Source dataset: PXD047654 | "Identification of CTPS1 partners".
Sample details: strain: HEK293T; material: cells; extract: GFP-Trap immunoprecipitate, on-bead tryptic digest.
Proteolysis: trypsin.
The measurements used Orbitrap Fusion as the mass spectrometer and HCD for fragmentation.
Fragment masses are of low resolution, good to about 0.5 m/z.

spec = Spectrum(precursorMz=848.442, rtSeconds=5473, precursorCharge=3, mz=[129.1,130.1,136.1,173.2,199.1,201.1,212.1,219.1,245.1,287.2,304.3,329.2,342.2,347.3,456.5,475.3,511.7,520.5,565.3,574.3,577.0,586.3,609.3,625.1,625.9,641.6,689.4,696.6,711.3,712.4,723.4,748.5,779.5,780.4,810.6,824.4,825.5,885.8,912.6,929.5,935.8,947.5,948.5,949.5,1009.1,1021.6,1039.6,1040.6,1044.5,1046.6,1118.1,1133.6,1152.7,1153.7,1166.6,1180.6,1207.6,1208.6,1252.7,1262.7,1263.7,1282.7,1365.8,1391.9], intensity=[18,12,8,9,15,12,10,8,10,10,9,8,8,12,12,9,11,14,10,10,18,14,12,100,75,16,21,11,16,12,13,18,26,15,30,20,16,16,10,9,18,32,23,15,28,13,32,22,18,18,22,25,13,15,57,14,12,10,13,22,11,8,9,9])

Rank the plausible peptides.
FRPFYLSQLEESVEEDVKSLK
P(correct): 0.99
Alternatives: none

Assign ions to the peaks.
| m/z | ion |
|---|---|
| 1039.6 | b8 |
| 947.5 | y8 |
| 1133.6 | y10 |
| 948.5 | y8 isotope |
| 1040.6 | b8 isotope |
| 1262.7 | y11 |
| 689.4 | y6 |
| 824.4 | b6 |
| 577.0 | b9++ |
| 129.1 | y1-H2O |
| 1046.6 | y9 |
| 641.6 | b10++ |
| 711.3 | b5 |
| 520.5 | b8++ |
| 1021.6 | b8-H2O |
| 1152.7 | b9 |
| 347.3 | y3 |
| 456.5 | b7++ |
| 201.1 | b3++ |
| 696.6 | y12++ |
| 574.3 | y5 |
| 475.3 | y4 |
| 929.5 | y8-H2O |
| 304.3 | b2 |
| 136.1 | imm. Y |

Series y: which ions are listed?
y3, y4, y5, y6, y8, y9, y10, y11 and y12.

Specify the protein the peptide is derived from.
Receptor-interacting serine/threonine-protein kinase 1 (RIPK1, Q13546), residues 285 to 305.

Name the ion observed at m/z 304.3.
m/z: 304.3 | Ion: b2 | Description: the first 2 residues (FR), charge 1+

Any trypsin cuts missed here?
1, namely after K18.